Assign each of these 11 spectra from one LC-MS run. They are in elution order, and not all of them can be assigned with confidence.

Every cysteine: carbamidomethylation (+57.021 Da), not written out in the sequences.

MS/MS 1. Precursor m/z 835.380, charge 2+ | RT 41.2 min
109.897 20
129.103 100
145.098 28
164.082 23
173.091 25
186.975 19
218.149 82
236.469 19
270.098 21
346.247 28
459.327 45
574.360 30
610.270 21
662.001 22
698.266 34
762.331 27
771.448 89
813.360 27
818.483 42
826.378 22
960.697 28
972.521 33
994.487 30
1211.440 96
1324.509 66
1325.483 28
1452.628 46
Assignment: TASEASEPDADDIKAK + a sodium ion in place of a proton (+21.982 Da) (site open)
Estimated confidence: toss-up, 40%
Precursor neutral mass: 1668.745 Da
Peak identities: y1-H2O+ at 129.103 | b12+ at 1211.440 | y2+ at 218.149 | b13+ at 1324.509 | b14+ at 1452.628 | y4+ at 459.327 | y9+ at 994.487 | y5+ at 574.360 | y3+ at 346.247 | a2+ at 145.098 | b15++ at 762.331 | b2+ at 173.091 | precursor-H2O++ at 826.378

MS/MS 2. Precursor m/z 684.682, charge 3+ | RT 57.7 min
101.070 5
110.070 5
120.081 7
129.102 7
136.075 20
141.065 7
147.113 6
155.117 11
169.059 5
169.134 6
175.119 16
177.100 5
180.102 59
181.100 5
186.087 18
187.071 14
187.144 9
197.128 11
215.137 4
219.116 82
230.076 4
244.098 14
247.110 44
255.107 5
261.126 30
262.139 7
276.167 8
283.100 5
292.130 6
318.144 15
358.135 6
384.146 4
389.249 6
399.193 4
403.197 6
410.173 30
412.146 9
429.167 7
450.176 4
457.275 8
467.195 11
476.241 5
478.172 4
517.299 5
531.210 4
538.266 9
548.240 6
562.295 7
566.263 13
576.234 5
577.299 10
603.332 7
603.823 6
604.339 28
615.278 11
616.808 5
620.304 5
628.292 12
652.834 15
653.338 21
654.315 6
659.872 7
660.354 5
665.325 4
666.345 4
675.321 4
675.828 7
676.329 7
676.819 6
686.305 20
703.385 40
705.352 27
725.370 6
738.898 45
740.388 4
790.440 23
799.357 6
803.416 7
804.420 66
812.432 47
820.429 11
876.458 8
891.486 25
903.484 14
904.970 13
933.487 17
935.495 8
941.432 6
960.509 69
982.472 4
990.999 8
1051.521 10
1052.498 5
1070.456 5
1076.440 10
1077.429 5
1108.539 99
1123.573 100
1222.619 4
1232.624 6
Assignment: AN(deam)GGQFASINRPIAGPTHDK
Estimated confidence: near certain, 98%
Molecular formula: C88H138N28O29
Backbone bonds with an ion: 15 of 19
Precursor neutral mass: 2051.024 Da
Peak identities: y15++ at 812.432 | y14++ at 738.898 | y13++ at 703.385 | y18++ at 933.487 | b2+ at 187.071 | y17++ at 904.970 | y8-H2O+ at 820.429 | b5-NH3+ at 412.146 | y16++ at 876.458 | y9+ at 935.495 | y19++ at 990.999 | y12++ at 659.872 | y15-H2O++ at 803.416 | b5+ at 429.167 | y1-H2O+ at 129.102 | y11++ at 603.332 | imm. F at 120.081 | y2+ at 262.139 | y6+ at 654.315 | N(deam)GGQ internal at 358.135 | y7+ at 725.370 | y1+ at 147.113 | b4-H2O+ at 283.100 | imm. H at 110.070 | imm. Q at 101.070 | b6+ at 576.234 | b2-H2O+ at 169.059 | y3+ at 399.193 | N(deam)GG internal at 230.076 | y19-NH3++ at 982.472

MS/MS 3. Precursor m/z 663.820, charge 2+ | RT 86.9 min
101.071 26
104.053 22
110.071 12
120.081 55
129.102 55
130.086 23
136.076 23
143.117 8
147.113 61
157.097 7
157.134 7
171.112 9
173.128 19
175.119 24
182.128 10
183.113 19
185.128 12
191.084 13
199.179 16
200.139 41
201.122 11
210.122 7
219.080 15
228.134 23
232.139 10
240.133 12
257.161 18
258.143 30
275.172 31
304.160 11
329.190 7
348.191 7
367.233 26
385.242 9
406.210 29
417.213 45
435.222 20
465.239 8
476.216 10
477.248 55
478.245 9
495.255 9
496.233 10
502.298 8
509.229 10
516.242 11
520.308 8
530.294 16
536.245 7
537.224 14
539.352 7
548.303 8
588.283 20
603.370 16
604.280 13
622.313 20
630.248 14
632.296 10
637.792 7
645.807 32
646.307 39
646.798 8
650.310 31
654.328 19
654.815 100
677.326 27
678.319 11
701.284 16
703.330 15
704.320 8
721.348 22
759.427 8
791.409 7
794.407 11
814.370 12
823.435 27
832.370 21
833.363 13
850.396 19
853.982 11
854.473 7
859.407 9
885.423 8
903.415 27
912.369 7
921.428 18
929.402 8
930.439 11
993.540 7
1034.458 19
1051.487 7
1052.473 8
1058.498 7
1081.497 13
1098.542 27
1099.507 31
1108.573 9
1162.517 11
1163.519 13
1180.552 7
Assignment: QVGLDIAEAMQK plus an aluminium ion in place of three protons (+23.958 Da), site not determined
Estimated confidence: very likely, 90%
Precursor neutral mass: 1325.625 Da
Peak identities: precursor-H2O++ at 654.815 | y1+ at 147.113 | y1-H2O+ at 129.102 | y4+ at 477.248 | a2+ at 200.139 | b6+ at 650.310 | y2+ at 275.172 | y10+ at 1099.507 | y2-NH3+ at 258.143 | y3+ at 406.210 | b9-H2O+ at 903.415 | y6+ at 677.326 | a1+ at 101.071 | y1-NH3+ at 130.086 | b2+ at 228.134 | b7+ at 721.348 | imm. M at 104.053 | b8-H2O+ at 832.370 | y5-H2O+ at 588.283 | a6+ at 622.313 | b10-H2O+ at 1034.458 | b8+ at 850.396 | b9+ at 921.428 | a3+ at 257.161 | b7-H2O+ at 703.330 | b5+ at 537.224 | b8-NH3+ at 833.363 | y10-H2O+ at 1081.497 | b11-NH3+ at 1163.519 | IA internal at 185.128 | b11-H2O+ at 1162.517 | a5+ at 509.229 | b6-H2O+ at 632.296 | GL internal at 171.112 | b7-NH3+ at 704.320 | y8+ at 929.402 | b10+ at 1052.473 | GL-CO internal at 143.117 | b2-H2O+ at 210.122 | IA-CO internal at 157.134 | VG internal at 157.097 | y11-H2O+ at 1180.552 | y8-NH3+ at 912.369

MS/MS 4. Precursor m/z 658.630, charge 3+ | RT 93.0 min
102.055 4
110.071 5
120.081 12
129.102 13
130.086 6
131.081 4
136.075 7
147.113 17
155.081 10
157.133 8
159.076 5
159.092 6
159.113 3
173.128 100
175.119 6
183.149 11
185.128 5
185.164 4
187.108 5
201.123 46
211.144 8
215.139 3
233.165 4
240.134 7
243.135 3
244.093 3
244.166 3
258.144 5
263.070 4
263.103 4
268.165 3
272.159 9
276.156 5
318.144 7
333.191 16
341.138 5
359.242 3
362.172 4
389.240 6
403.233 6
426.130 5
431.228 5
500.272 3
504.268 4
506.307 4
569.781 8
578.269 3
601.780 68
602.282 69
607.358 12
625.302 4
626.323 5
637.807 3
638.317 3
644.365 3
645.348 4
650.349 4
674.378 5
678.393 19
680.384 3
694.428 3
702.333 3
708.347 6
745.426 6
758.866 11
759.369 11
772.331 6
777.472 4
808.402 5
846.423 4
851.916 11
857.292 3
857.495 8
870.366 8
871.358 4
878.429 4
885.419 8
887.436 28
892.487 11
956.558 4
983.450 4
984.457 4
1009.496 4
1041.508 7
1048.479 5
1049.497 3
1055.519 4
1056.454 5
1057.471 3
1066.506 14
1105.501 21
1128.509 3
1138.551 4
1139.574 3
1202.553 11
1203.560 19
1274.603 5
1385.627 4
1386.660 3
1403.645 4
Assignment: ASSSANGEEPGADVATFLAR with an aluminium ion in place of three protons (+23.958 Da); the site is not settled
Estimated confidence: toss-up, 40%
Precursor neutral mass: 1972.868 Da
Peak identities: y6+ at 678.393 | imm. F at 120.081 | y5+ at 607.358 | y8+ at 892.487 | y7++ at 389.240 | y1+ at 175.119 | b2+ at 159.076 | y4+ at 506.307 | a2+ at 131.081 | y7+ at 777.472 | imm. E at 102.055 | b9+ at 857.292 | y3+ at 359.242

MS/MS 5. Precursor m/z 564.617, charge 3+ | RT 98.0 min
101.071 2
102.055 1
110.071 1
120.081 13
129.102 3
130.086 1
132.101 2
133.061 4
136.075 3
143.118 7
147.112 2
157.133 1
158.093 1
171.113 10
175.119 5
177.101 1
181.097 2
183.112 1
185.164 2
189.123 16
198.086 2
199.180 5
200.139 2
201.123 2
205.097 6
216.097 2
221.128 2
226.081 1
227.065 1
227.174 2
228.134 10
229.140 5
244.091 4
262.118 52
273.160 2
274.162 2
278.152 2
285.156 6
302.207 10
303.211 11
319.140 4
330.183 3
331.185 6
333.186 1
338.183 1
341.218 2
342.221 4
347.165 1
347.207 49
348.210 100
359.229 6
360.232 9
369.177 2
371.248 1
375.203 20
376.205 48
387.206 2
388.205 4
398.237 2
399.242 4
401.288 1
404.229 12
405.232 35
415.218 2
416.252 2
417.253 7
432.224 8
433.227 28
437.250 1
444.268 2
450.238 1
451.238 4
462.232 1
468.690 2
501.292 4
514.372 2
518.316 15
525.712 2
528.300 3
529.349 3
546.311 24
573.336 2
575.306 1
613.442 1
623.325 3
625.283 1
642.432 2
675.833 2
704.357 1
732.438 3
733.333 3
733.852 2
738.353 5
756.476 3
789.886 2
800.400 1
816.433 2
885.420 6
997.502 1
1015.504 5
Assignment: LLDQGQAGDNIGALIR plus a calcium ion in place of two protons (+37.947 Da), site not determined
Estimated confidence: toss-up, 40%
Precursor neutral mass: 1690.829 Da
Peak identities: a2+ at 199.180 | y1+ at 175.119 | y5+ at 529.349 | y14++ at 733.333 | y7+ at 756.476 | y6+ at 642.432 | y15++ at 789.886 | y13++ at 675.833 | b2+ at 227.174 | imm. Q at 101.071 | y3+ at 401.288 | y1-NH3+ at 158.093

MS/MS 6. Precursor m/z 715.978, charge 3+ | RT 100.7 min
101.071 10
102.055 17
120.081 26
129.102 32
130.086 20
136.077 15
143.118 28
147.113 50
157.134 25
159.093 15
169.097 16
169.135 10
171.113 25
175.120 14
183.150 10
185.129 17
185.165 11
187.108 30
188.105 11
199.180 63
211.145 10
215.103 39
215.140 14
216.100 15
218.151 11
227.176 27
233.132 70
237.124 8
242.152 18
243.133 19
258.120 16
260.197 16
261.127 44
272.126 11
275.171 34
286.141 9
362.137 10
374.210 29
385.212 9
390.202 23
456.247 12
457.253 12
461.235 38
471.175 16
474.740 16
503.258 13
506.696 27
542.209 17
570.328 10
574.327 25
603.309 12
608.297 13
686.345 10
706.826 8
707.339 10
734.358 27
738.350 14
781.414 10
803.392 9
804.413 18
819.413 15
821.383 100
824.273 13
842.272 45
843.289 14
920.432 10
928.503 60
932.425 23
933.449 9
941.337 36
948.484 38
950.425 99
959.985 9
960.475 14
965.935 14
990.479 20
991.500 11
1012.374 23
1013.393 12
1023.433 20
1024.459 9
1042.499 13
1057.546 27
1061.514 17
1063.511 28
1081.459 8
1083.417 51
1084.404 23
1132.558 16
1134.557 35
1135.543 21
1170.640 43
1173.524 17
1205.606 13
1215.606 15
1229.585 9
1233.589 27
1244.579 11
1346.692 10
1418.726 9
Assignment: VDGDSESQVAAIESCIADGAK and an aluminium ion in place of three protons (+23.958 Da), position not fixed by the fragments
Estimated confidence: very likely, 90%
Precursor neutral mass: 2144.912 Da
Peak identities: y8+ at 821.383 | y9+ at 950.425 | b11+ at 1083.417 | y1+ at 147.113 | b8+ at 842.272 | b2+ at 215.103 | y5+ at 461.235 | b9+ at 941.337 | y11+ at 1134.557 | y3+ at 275.171 | y1-H2O+ at 129.102 | a2+ at 187.108 | y10+ at 1063.511 | y7+ at 734.358 | y6+ at 574.327 | b10+ at 1012.374 | y9-H2O+ at 932.425 | y4+ at 390.202 | y1-NH3+ at 130.086 | VAA internal at 242.152 | imm. E at 102.055 | y12+ at 1205.606 | b8-H2O+ at 824.273 | b3+ at 272.126 | y2+ at 218.151 | imm. Q at 101.071 | AAIE internal at 385.212

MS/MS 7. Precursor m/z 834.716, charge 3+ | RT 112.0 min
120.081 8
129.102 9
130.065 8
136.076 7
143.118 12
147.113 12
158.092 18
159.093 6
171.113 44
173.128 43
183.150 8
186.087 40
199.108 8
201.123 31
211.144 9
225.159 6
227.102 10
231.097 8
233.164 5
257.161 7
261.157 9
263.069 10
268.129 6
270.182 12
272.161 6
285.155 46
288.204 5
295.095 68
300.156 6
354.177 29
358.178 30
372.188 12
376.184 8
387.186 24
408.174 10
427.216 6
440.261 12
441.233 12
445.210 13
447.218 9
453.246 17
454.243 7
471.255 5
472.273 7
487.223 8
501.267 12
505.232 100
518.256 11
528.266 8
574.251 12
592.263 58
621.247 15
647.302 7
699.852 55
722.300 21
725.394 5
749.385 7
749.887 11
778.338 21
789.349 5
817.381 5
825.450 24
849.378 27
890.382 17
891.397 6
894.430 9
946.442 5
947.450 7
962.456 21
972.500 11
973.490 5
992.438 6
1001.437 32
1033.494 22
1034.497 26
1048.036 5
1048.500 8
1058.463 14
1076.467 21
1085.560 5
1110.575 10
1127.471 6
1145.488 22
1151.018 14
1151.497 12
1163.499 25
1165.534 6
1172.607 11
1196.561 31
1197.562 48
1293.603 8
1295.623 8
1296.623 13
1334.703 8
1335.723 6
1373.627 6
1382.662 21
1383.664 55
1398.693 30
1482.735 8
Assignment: not identified
Precursor neutral mass: 2501.126 Da

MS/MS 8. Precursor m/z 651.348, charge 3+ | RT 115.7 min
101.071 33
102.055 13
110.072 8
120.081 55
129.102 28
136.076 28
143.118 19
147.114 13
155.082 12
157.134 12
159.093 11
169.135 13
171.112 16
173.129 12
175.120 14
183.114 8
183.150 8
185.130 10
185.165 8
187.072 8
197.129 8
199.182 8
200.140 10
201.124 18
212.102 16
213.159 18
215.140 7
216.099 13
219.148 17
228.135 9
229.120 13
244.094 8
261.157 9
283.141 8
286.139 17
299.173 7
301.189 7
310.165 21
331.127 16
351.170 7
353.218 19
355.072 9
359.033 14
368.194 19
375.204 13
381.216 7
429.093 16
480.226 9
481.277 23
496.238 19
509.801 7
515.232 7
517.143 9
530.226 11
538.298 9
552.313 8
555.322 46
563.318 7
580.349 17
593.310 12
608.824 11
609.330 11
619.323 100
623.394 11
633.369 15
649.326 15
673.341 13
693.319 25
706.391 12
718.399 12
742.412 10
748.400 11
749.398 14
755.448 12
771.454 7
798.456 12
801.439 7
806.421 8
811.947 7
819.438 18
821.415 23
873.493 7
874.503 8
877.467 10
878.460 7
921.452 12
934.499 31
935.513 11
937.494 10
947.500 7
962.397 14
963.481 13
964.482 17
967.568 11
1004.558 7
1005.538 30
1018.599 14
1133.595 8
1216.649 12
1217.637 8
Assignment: N(deam)NIHIIDLAQTVPM(ox)LSR
Estimated confidence: likely, 70%
Runners-up: NN(deam)IHIIDLAQTVPM(ox)LSR (long shot, 25%)
Same sequence; the site is what is uncertain.
Precursor neutral mass: 1951.022 Da
Peak identities (top candidate): y5+ at 619.323 | y5-CH4SO+ at 555.322 | imm. Q at 101.071 | b8+ at 934.499 | b9+ at 1005.538 | b7+ at 821.415 | y5++ at 310.165 | y7+ at 819.438 | y1+ at 175.120 | b5+ at 593.310 | y6+ at 718.399 | y7-CH4SO+ at 755.448 | b11-H2O+ at 1216.649 | b6+ at 706.391 | b11-H2O++ isotope at 609.330 | b11-H2O++ at 608.824 | b4+ at 480.226 | b10+ at 1133.595 | imm. H at 110.072 | y8+ at 947.500 | y7-H2O+ at 801.439

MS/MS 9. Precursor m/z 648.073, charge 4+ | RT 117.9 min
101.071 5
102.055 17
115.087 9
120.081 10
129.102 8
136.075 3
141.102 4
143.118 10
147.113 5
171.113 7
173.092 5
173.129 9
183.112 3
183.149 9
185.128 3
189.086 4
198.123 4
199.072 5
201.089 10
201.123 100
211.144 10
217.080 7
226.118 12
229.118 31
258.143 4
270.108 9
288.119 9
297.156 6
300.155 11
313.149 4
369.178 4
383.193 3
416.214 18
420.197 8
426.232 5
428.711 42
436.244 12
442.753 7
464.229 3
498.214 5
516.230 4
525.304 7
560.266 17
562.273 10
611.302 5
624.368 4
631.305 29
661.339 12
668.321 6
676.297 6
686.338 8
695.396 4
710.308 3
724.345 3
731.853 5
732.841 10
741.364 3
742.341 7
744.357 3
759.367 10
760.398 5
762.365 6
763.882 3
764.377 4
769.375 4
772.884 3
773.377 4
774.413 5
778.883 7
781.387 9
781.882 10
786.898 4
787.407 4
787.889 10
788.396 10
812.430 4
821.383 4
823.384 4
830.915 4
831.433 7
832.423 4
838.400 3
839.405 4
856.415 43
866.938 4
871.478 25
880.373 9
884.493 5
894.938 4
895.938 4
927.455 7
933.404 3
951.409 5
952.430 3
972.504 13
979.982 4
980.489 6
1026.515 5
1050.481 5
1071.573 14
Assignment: DIAESIGLSEPSGALVVAPQAGSPGDK and an aluminium ion in place of three protons (+23.958 Da), position not fixed by the fragments
Estimated confidence: very likely, 90%
Precursor neutral mass: 2588.263 Da
Peak identities: a2+ at 201.123 | y9+ at 856.415 | y9++ at 428.711 | b2+ at 229.118 | y7+ at 631.305 | y4+ at 416.214 | imm. E at 102.055 | y6+ at 560.266 | PQ internal at 226.118 | b3+ at 300.155 | AE internal at 201.089 | IG-CO internal at 143.118 | y8+ at 759.367 | AES internal at 288.119 | PGD internal at 270.108 | y1-H2O+ at 129.102 | b7+ at 686.338 | y9-NH3++ at 420.197 | y10+ at 927.455 | IG internal at 171.113 | y8-NH3+ at 742.341 | PSGALV internal at 525.304 | ES internal at 217.080 | APQ internal at 297.156 | b7-H2O+ at 668.321 | y1+ at 147.113 | ES-H2O internal at 199.072 | imm. Q at 101.071 | b5-H2O+ at 498.214 | AE-CO internal at 173.092 | b6-H2O+ at 611.302 | y11+ at 1026.515 | PSGAL internal at 426.232 | b5+ at 516.230 | SIG internal at 258.143 | y19++ at 895.938 | PSGA internal at 313.149 | PQ-CO internal at 198.123 | ES-CO internal at 189.086 | y10++ at 464.229 | IA internal at 185.128 | y9-H2O+ at 838.400

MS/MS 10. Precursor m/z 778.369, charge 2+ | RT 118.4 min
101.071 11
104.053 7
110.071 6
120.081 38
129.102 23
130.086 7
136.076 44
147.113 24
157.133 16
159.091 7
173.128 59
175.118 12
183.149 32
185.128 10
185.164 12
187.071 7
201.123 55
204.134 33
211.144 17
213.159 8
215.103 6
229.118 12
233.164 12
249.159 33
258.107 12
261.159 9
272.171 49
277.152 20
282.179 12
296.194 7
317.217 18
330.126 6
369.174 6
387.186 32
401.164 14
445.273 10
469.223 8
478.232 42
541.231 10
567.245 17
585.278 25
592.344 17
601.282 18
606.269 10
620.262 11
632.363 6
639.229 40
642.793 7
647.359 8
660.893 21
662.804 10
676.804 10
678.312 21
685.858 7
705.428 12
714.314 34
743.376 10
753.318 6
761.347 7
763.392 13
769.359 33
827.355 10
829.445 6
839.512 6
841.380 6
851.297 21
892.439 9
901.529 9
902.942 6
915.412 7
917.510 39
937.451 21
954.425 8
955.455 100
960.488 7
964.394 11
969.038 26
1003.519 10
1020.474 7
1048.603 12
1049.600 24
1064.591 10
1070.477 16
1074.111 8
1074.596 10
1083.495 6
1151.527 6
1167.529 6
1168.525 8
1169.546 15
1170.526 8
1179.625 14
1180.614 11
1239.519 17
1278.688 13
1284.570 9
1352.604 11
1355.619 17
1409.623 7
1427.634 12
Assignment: SLADVDPDIFGAIGK with a calcium ion in place of two protons (+37.947 Da) (unlocalised)
Estimated confidence: very likely, 90%
Precursor neutral mass: 1554.723 Da
Peak identities: y9+ at 955.455 | a2+ at 173.128 | b2+ at 201.123 | y9++ at 478.232 | imm. F at 120.081 | precursor-H2O++ at 769.359 | y2+ at 204.134 | b4+ at 387.186 | y11++ at 585.278 | y1+ at 147.113 | y1-H2O+ at 129.102 | y13++ at 678.312 | y9-H2O+ at 937.451 | y3+ at 317.217 | b6+ at 601.282 | y13+ at 1355.619 | y6+ at 592.344 | b12+ at 1239.519 | y10+ at 1070.477 | LA-CO internal at 157.133 | y11+ at 1169.546 | ADVD internal at 401.164 | y7+ at 705.428 | IF-CO internal at 233.164 | b9+ at 964.394 | b13+ at 1352.604 | y5+ at 445.273 | LA internal at 185.128 | y12+ at 1284.570 | IF internal at 261.159 | y9-H2O++ at 469.223 | b14+ at 1409.623 | y1-NH3+ at 130.086 | y12++ at 642.793 | AD internal at 187.071 | b4-H2O+ at 369.174 | y11-H2O+ at 1151.527 | y8-NH3+ at 841.380 | DV internal at 215.103

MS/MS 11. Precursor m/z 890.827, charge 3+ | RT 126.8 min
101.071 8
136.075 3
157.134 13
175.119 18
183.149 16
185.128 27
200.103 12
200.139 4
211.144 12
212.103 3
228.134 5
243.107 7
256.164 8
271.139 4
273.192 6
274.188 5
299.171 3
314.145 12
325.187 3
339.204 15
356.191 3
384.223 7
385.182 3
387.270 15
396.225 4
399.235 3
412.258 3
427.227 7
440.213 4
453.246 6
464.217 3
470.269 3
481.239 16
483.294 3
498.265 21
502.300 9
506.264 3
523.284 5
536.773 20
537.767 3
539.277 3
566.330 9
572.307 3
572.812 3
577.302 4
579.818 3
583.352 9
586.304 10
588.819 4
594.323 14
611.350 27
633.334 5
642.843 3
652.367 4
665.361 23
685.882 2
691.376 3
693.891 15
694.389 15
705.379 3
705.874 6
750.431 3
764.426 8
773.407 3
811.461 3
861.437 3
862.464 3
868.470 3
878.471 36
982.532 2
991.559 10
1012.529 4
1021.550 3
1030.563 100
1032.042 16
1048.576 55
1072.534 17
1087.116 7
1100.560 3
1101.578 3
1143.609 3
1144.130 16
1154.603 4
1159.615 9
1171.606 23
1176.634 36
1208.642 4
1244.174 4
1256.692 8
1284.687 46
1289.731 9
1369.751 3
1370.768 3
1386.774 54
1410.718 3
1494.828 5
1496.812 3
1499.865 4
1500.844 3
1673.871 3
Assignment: LAAQNIPNIDVLPIQGINVYDIVR + a sodium ion in place of a proton (+21.982 Da) (site open)
Estimated confidence: very likely, 90%
Precursor neutral mass: 2669.459 Da
Peak identities: y18++ at 1030.563 | y9+ at 1048.576 | y12+ at 1386.774 | b12+ at 1284.687 | y7+ at 878.471 | y10+ at 1176.634 | b2+ at 185.128 | b6+ at 611.350 | y5+ at 665.361 | b11+ at 1171.606 | b5+ at 498.265 | y1+ at 175.119 | b10+ at 1072.534 | y20++ at 1144.130 | IP-CO internal at 183.149 | b5-NH3+ at 481.239 | y12++ isotope at 694.389 | y12++ at 693.891 | PIQ internal at 339.204 | y3+ at 387.270 | b6-NH3+ at 594.323 | a2+ at 157.134 | AQN internal at 314.145 | IP internal at 211.144 | AQ internal at 200.103 | y8+ at 991.559 | y4+ at 502.300 | y10-NH3+ at 1159.615 | a6+ at 583.352 | y11+ at 1289.731 | a12+ at 1256.692 | b3+ at 256.164 | y6+ at 764.426 | imm. Q at 101.071 | y19++ at 1087.116 | QN internal at 243.107 | AQNI internal at 427.227 | b4+ at 384.223 | QNIP internal at 453.246 | y2+ at 274.188 | b14+ at 1494.828 | NI internal at 228.134 | y13+ at 1499.865 | AAQ internal at 271.139 | PIQG internal at 396.225 | y10++ at 588.819 | NI-CO internal at 200.139 | a5+ at 470.269 | QNI internal at 356.191 | IQGI internal at 412.258 | IQG internal at 299.171 | b7-NH3+ at 691.376 | NIP internal at 325.187 | y10-H2O++ at 579.818 | y7-NH3+ at 861.437 | y18-H2O++ at 1021.550 | AAQN internal at 385.182 | y12-NH3+ at 1369.751 | y13++ at 750.431 | a11+ at 1143.609 | PN internal at 212.103 | imm. Y at 136.075 | y15++ at 868.470

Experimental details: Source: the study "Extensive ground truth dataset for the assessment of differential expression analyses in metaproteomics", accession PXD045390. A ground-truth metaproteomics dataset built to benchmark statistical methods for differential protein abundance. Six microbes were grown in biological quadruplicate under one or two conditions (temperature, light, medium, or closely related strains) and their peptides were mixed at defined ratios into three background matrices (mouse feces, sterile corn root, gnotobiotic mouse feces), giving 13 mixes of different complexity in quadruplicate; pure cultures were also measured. The proteins underwent trypsin digestion. Measured on Orbitrap Exploris 480 (HCD).